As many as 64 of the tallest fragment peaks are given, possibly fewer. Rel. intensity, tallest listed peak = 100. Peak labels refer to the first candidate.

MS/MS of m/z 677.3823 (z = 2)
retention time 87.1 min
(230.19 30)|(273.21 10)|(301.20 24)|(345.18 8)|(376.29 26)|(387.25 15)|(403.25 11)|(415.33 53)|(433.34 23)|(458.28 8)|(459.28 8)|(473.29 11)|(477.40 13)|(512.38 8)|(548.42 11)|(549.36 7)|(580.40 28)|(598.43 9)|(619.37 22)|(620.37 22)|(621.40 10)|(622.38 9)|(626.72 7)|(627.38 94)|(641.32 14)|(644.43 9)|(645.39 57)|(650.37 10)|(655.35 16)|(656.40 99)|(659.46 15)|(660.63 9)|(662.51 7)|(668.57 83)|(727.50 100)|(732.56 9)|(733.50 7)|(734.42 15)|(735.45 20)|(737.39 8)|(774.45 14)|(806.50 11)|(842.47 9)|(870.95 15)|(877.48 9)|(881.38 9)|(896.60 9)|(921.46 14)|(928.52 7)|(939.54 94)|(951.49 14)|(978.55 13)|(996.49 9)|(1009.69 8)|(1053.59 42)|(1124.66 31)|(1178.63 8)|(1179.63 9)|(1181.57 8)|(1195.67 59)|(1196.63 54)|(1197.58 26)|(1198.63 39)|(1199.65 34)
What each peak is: y1 +K(+229.16) (376.29), y2 +G (433.34), y3 +F (580.40), y4 +F (727.50), y5 +D (842.47), y6 +P (939.54), y7 +N (1053.59), b1 +(+229.16)-A (301.20), b2 +N (415.33), b3 +P (512.38), b4 +D (627.38), b5 +F (774.45), b6 +F (921.46), b7 +G (978.55), a1 (273.21), a2 (387.25), precursor-H2O++ (668.57)
Suggested sequence: (+229.16)-ANPDFFGK(+229.16)
Posterior probability: 0.99
Modified residues: a TMT 6/10/11-plex tag on the N-terminus and a TMT 6/10/11-plex tag on K8
Chemical formula: C58[13C]8H98N12[15N]2O16
Theoretical neutral mass: 1352.7494 Da
Mass error: +0.5 ppm
Intensity explained: 43%
Backbone bonds with an ion: 7 of 7
Protein: KICSTOR subunit 2 (KICS2, Q96MD2)
Residues: 293-300
Species: Homo sapiens
Measured neutral mass: 1352.750 Da

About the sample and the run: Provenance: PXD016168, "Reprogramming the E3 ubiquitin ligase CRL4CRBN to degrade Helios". Sample species: Homo sapiens. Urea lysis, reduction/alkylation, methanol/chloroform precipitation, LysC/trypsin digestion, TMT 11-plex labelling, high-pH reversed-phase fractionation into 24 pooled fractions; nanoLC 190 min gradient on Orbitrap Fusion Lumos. Recorded for this sample: run type: fraction series; strain: Jurkat; material: cells; health: T-cell acute lymphoblastic leukemia cell line; time: 4 hours; tmt channels: vehicle (DMSO) x3, ALV1 1 µM, ALV2 1 µM; fraction: 9. The protease used was trypsin. Instrument: Orbitrap Fusion Lumos (fragmentation by CID). Fragment m/z values are accurate only to about 0.5.